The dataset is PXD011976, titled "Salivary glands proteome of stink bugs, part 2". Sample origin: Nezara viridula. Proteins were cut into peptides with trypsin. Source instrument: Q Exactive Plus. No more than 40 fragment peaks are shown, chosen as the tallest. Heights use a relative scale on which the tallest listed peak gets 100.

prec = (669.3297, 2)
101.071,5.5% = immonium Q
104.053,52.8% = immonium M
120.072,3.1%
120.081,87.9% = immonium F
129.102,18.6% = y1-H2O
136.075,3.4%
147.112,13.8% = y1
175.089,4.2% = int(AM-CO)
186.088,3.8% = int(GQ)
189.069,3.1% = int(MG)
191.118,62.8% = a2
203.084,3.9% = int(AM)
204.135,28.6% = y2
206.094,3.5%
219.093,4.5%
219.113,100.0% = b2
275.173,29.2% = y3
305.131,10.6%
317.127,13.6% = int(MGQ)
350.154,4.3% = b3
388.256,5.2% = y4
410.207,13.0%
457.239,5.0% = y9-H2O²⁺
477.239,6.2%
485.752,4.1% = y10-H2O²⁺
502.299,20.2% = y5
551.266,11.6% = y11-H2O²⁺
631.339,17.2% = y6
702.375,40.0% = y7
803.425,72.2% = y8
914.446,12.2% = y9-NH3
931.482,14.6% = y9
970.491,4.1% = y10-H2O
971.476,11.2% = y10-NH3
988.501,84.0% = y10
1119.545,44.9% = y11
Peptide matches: {"FAMGQTAENLAGK": 0.99}
Mods: none | Calculated mass: 1336.6445 Da | Explained intensity: 95% | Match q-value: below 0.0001 | From protein: Thiolase N-terminal domain-containing protein (NEZAVI_LOCUS3093, A0A9P0GZU3) | Residues: 162-174 | Measured neutral mass: 1336.645 Da